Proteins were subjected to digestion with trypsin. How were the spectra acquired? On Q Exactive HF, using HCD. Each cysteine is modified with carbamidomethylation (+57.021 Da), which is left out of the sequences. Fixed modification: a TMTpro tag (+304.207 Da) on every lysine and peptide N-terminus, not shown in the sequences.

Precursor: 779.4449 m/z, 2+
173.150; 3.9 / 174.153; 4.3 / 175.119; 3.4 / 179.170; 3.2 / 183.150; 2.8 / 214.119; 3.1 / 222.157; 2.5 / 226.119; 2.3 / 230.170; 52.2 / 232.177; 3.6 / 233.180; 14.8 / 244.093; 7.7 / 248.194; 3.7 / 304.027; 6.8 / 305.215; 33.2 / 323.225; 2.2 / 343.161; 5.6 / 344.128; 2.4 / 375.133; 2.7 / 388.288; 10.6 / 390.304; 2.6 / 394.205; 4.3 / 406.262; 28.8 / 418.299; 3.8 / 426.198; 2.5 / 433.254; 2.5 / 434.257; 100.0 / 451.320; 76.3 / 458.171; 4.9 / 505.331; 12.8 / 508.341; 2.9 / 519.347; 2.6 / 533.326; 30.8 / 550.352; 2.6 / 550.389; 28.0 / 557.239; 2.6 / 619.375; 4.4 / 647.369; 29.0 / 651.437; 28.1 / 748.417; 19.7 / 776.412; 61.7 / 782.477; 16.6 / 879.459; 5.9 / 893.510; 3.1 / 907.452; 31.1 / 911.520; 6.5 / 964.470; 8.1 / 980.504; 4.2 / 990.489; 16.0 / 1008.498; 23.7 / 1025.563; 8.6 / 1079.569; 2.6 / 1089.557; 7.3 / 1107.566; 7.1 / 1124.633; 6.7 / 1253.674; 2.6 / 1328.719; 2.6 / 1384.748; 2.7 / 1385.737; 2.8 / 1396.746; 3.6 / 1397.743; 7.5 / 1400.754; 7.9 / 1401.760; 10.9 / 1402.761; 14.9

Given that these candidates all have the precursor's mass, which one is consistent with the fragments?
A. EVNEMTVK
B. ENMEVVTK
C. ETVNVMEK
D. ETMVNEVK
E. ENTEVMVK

Answer: A

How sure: very high, 99%
Assignments: 214.119 -> int. VN, 244.093 -> int. NE, 305.215 -> tag ion, 343.161 -> int. VNE, 375.133 -> int. NEM, 406.262 -> a1, 434.257 -> b1, 451.320 -> y1, 505.331 -> a2, 533.326 -> b2, 550.389 -> y2, 619.375 -> a3, 647.369 -> b3, 651.437 -> y3, 748.417 -> a4, 776.412 -> b4, 782.477 -> y4, 879.459 -> a5, 893.510 -> y5-18, 907.452 -> b5, 911.520 -> y5, 980.504 -> a6, 990.489 -> b6-18, 1008.498 -> b6, 1025.563 -> y6, 1079.569 -> a7, 1089.557 -> b7-18, 1107.566 -> b7, 1124.633 -> y7